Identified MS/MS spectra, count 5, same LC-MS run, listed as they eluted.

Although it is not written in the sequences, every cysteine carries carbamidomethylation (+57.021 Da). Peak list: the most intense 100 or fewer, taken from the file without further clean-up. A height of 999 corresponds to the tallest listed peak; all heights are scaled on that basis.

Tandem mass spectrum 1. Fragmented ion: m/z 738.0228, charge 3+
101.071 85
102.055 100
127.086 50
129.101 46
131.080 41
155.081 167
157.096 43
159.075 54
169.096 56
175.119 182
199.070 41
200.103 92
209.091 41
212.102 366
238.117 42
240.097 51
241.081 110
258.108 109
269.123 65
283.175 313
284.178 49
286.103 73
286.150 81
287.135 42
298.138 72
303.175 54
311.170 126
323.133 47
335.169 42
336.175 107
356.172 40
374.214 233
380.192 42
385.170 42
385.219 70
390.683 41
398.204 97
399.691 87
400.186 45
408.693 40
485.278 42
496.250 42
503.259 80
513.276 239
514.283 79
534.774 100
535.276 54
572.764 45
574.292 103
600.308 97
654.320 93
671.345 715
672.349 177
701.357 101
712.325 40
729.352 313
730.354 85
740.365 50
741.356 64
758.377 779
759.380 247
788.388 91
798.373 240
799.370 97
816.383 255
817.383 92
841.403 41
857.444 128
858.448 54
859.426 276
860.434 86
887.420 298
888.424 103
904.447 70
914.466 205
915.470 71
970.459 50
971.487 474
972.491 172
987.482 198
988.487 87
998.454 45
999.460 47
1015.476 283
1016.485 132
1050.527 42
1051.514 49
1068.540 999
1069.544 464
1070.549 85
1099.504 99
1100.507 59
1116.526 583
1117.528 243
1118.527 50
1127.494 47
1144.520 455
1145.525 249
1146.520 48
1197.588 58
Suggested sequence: REVQSESAQEPGGVSPAEAQR (prob. 99%)
Precursor mass error: -2.3 ppm; Matched intensity: 92%
Assigned peaks: 1068.54 is y11, 758.38 is y7, 671.35 is y6, 1116.53 is a10, 971.49 is y10, 1069.54 is y11 iso1, 1144.52 is b10, 212.10 is int(PGG), 729.35 is b6, 887.42 is b8, 1015.48 is b9, 859.43 is a8, 816.38 is b7, 1145.53 is b10 iso1, 759.38 is y7 iso1, 1117.53 is a10 iso1, 798.37 is b7-H2O, 513.28 is b4, 374.21 is y3, 914.47 is y9, 987.48 is a9, 175.12 is y1, 672.35 is y6 iso1, 972.49 is y10 iso1, 155.08 is int(PG), 1016.49 is b9 iso1, 857.44 is y8, 311.17 is int(PGGV), 258.11 is int(QE), 336.18 is y6 2+, 574.29 is y5, 888.42 is b8 iso1, 701.36 is a6, 534.77 is y11 2+, 102.06 is imm. E, 600.31 is b5, 398.20 is int(PGGVS), 799.37 is b7-H2O iso1, 654.32 is y6-NH3, 817.38 is b7 iso1, 200.10 is int(AQ), 788.39 is a7, 399.69 is b7-H2O 2+, 988.49 is a9 iso1, 860.43 is a8 iso1, 1070.55 is y11 iso2, 730.35 is b6 iso1, 101.07 is imm. Q, 286.15 is b2, 503.26 is y4, 514.28 is b4 iso1, 298.14 is int(PAE), 915.47 is y9 iso1, 385.22 is b3, 269.12 is b2-NH3, 741.36 is y7-NH3, 1197.59 is y12, 169.10 is int(PA), 159.08 is int(SA), 535.28 is y11 2+ iso1, 303.18 is y2, 858.45 is y8 iso1, 240.10 is int(QE-H2O), 127.09 is int(PG-CO), 1118.53 is a10 iso2, 740.37 is y7-H2O, 1051.51 is y11-NH3, 1146.52 is b10 iso2, 1127.49 is b10-NH3, 999.46 is b9-NH3 iso1, 129.10 is int(GV-CO), 998.45 is b9-NH3, 400.19 is b7-NH3 2+, 572.76 is b10 2+, 157.10 is int(GV), 385.17 is int(SPAE), 496.25 is b4-NH3, 485.28 is a4, 287.14 is int(SAQ), 1050.53 is y11-H2O, 131.08 is int(SA-CO), 356.17 is b6-H2O 2+, 408.69 is b7 2+, 712.33 is b6-NH3

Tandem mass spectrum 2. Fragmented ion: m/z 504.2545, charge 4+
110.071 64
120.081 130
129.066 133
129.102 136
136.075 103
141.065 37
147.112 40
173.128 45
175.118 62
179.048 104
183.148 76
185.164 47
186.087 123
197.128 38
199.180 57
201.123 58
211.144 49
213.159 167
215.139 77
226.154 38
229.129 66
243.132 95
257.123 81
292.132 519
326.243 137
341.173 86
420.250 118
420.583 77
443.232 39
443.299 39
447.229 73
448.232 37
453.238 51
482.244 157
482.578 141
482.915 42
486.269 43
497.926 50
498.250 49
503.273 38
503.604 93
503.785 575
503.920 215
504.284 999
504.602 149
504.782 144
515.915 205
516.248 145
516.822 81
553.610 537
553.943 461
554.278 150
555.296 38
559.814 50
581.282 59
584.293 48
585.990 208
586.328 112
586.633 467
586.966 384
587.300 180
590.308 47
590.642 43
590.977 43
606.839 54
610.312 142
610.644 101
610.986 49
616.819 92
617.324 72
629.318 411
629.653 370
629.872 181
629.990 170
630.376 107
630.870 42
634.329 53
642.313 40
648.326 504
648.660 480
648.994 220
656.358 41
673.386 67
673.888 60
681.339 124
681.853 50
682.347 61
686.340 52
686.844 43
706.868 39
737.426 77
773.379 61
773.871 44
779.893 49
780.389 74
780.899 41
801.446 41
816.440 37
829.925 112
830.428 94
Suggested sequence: AGGAVLSGRGSLCFPHGGTGR (prob. 99%)
Precursor mass error: -3.7 ppm; Matched intensity: 48%
Assigned peaks: 553.61 is y16 3+, 648.33 is y20 3+, 648.66 is y20 3+ iso1, 586.63 is y17 3+, 553.94 is y16 3+ iso1, 629.32 is y19 3+, 586.97 is y17 3+ iso1, 629.65 is y19 3+ iso1, 648.99 is y20 3+ iso2, 515.92 is y15 3+, 587.30 is y17 3+ iso2, 629.99 is y19 3+ iso2, 213.16 is int(VL), 554.28 is y16 3+ iso2, 516.25 is y15 3+ iso1, 610.31 is y18 3+, 129.07 is b2, 120.08 is imm. F, 681.34 is y7, 186.09 is b3, 610.64 is y18 3+ iso1, 341.17 is y7 2+, 257.12 is b4, 447.23 is y5, 229.13 is a4, 110.07 is imm. H, 175.12 is y1, 682.35 is y7 iso1, 201.12 is int(LS), 584.29 is y6, 185.16 is int(VL-CO), 173.13 is int(LS-CO), 448.23 is y5 iso1

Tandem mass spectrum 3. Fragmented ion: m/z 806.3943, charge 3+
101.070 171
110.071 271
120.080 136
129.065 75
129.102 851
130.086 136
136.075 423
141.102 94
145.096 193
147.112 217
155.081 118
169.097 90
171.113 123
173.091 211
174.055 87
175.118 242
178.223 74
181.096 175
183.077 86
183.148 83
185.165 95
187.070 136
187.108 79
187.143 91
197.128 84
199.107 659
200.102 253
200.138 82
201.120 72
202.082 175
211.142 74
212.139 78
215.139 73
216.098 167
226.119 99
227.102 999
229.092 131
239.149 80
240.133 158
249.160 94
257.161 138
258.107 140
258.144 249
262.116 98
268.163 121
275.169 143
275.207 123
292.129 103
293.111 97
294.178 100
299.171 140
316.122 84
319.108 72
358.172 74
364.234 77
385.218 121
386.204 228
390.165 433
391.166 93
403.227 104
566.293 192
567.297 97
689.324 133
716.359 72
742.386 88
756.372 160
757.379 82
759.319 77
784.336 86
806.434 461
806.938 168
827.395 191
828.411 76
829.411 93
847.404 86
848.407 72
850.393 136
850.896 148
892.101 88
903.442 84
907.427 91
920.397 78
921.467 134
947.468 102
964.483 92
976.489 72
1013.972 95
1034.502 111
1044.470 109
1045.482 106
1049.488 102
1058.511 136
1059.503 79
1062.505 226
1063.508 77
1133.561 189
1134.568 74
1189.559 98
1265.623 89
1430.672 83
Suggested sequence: PEYIGEAQVLQMHSSQNTEKK (prob. 90%)
Precursor mass error: -3.4 ppm; Matched intensity: 35%
Assigned peaks: 227.10 is b2, 129.10 is y1-H2O, 199.11 is a2, 390.17 is b3, 136.08 is imm. Y, 110.07 is imm. H, 147.11 is y1, 101.07 is imm. Q, 258.11 is int(GEA), 299.17 is int(AQV), 130.09 is y1-NH3, 1058.51 is y9, 921.47 is y8, 275.21 is y2, 1189.56 is y10, 391.17 is b3 iso1, 829.41 is y14 2+, 903.44 is y8-H2O

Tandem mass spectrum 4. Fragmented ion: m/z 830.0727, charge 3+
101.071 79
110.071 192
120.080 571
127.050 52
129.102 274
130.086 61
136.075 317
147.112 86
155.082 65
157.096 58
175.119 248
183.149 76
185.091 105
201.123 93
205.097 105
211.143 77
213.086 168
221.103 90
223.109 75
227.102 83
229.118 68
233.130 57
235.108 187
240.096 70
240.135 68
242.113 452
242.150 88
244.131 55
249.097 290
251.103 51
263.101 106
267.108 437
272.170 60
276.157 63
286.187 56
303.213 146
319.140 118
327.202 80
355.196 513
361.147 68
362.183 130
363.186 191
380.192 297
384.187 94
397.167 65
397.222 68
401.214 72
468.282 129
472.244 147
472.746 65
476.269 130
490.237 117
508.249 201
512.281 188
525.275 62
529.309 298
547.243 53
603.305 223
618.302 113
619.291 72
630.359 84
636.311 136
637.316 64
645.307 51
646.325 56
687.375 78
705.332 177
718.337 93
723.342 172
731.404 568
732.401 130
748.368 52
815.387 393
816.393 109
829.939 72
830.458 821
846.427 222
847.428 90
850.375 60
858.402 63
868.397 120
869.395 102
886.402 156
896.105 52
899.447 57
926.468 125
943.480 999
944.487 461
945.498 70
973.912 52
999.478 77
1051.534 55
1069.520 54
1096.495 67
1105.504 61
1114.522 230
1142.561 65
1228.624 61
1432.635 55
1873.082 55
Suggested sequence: EHLQQSYIDFGNIPDTTPERK (prob. 99%)
Precursor mass error: -2.7 ppm; Matched intensity: 64%
Assigned peaks: 943.48 is y8, 120.08 is imm. F, 731.40 is y6, 944.49 is y8 iso1, 267.11 is b2, 136.08 is imm. Y, 529.31 is y4, 380.19 is b3, 249.10 is b2-H2O, 129.10 is y1-H2O, 1114.52 is b9, 846.43 is y7, 508.25 is b4, 110.07 is imm. H, 512.28 is y4-NH3, 235.11 is int(DF-CO), 705.33 is b6-H2O, 723.34 is b6, 213.09 is int(PD), 886.40 is b7, 472.24 is y8 2+, 303.21 is y2, 636.31 is b5, 362.18 is b3-H2O, 732.40 is y6 iso1, 926.47 is y8-NH3, 868.40 is b7-H2O, 319.14 is int(FGN), 490.24 is b4-H2O, 618.30 is b5-H2O, 263.10 is int(DF), 205.10 is int(FG), 185.09 is int(PD-CO), 869.40 is b7-H2O iso1, 201.12 is int(ID-CO), 847.43 is y7 iso1, 242.15 is int(LQ), 147.11 is y1, 630.36 is y5, 227.10 is int(PE), 101.07 is imm. Q, 999.48 is b8, 211.14 is int(IP), 183.15 is int(IP-CO), 223.11 is int(SY-CO), 619.29 is b5-NH3, 945.50 is y8 iso2, 229.12 is int(ID), 1096.50 is b9-H2O, 472.75 is y8 2+ iso1, 637.32 is b5 iso1, 858.40 is a7, 130.09 is y1-NH3, 286.19 is y2-NH3, 1432.64 is b12, 251.10 is int(SY)

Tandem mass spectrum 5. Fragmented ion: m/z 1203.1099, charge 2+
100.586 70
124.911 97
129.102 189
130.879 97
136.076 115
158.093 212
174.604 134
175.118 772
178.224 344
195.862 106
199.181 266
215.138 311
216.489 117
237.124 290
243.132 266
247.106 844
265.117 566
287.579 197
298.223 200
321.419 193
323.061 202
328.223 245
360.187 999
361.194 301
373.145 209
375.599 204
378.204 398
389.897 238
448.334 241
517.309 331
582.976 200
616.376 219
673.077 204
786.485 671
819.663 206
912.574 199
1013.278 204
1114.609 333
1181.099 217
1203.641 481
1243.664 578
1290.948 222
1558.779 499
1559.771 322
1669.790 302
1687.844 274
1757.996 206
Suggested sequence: YTLIEVQAEDEAQEAVVKVDR (prob. 90%)
Precursor mass error: -2.9 ppm; Matched intensity: 59%
Assigned peaks: 360.19 is b3-H2O, 247.11 is b2-H2O, 175.12 is y1, 786.49 is y7, 1243.66 is y11, 265.12 is b2, 1558.78 is y14, 378.20 is b3, 1114.61 is y10, 517.31 is y4, 1559.77 is y14 iso1, 215.14 is int(TL), 1669.79 is y15-NH3, 237.12 is a2, 243.13 is int(IE), 328.22 is int(TLI), 616.38 is y5, 158.09 is y1-NH3, 136.08 is imm. Y

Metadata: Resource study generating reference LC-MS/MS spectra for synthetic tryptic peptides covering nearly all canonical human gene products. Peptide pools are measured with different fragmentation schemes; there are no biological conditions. Conditions of this sample: run type: standard. Fragmentation technique: HCD. The peptides are synthetic standards.